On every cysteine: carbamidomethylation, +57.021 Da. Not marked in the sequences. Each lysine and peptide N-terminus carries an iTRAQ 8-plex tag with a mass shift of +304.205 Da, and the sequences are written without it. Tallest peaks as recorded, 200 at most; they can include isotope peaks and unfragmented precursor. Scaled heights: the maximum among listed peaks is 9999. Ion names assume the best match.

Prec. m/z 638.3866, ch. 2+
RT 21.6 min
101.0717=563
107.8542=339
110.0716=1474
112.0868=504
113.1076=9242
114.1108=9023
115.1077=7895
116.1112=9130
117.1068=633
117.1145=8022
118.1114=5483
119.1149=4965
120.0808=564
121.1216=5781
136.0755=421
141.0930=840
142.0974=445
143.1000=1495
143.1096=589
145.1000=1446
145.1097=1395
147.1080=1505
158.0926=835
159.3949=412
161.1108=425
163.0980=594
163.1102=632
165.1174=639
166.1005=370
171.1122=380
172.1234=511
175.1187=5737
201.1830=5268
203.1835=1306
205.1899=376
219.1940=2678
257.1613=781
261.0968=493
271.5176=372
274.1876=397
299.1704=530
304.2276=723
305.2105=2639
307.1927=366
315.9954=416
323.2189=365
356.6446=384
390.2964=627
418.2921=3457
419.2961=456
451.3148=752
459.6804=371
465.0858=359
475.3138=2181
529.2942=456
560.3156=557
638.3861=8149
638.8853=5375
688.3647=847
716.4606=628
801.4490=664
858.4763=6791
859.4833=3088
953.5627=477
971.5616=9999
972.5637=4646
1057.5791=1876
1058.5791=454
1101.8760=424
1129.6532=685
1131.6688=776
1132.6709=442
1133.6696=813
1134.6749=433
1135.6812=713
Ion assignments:
m/z 113.1076: reporter ion
m/z 116.1112: reporter ion
m/z 114.1108: reporter ion
m/z 638.3861: parent(2+)
m/z 117.1145: reporter ion
m/z 115.1077: reporter ion
m/z 858.4763: y8
m/z 121.1216: reporter ion
m/z 175.1187: y1
m/z 118.1114: reporter ion
m/z 638.8853: parent(2+) isotope
m/z 119.1149: reporter ion
m/z 418.2921: b1
m/z 859.4833: y8 isotope
m/z 305.2105: whole tag
m/z 475.3138: b2
m/z 688.3647: y6
m/z 158.0926: y1-17
m/z 257.1613: y2-17
m/z 801.4490: y7
m/z 117.1068: reporter ion
m/z 716.4606: b4
m/z 390.2964: a1
m/z 101.0717: imm(Q)
m/z 560.3156: y5
m/z 299.1704: int(GLQ)
m/z 112.0868: imm(R-17)
m/z 419.2961: b1 isotope
m/z 274.1876: y2
Candidates, best first:
- LGLQASQVR (0.98)
Error: -2.1 ppm
Matched intensity: 67%
Precursor neutral mass: 1274.759 Da
Order not shown by the fragments: A5-Q7

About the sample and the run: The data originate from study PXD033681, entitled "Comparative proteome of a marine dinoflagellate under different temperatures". In terms of species, the sample is from Prorocentrum donghaiense. The digestion used trypsin. Instrument = Q Exactive; fragmentation = HCD.